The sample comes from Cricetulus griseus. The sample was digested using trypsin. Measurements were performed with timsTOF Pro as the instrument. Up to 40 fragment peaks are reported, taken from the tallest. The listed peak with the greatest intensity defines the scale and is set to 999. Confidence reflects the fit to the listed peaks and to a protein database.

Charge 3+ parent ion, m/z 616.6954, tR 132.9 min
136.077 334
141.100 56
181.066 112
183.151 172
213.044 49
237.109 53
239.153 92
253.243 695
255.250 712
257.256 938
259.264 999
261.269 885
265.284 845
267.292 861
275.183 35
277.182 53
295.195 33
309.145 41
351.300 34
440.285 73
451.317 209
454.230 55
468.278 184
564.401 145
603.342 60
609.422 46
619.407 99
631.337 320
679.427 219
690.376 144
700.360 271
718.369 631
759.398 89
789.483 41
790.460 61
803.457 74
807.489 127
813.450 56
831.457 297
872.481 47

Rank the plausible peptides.
  [+304.2071]-YYSIPLQDLK[+304.2071] 0.99

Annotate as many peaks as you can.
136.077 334 Y immonium
141.100 56 n/a
181.066 112 n/a
183.151 172 n/a
213.044 49 n/a
237.109 53 n/a
239.153 92 n/a
253.243 695 n/a
255.250 712 n/a
257.256 938 n/a
259.264 999 n/a
261.269 885 n/a
265.284 845 n/a
267.292 861 n/a
275.183 35 n/a
277.182 53 n/a
295.195 33 n/a
309.145 41 n/a
351.300 34 n/a
440.285 73 a1
451.317 209 y1
454.230 55 internal PLQD
468.278 184 b1
564.401 145 y2
603.342 60 a2
609.422 46 n/a
619.407 99 n/a
631.337 320 b2
679.427 219 y3
690.376 144 a3
700.360 271 b3-H2O
718.369 631 b3
759.398 89 n/a
789.483 41 n/a
790.460 61 y4-NH3
803.457 74 a4
807.489 127 y4
813.450 56 b4-H2O
831.457 297 b4
872.481 47 n/a

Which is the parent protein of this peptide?
Small ribosomal subunit protein mS29 (Dap3, G3HC35), residues 60 to 69 (shared; other genes: 3).

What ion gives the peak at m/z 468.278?
The peak at m/z 468.278 is b1: the first residue (Y), charge 1+.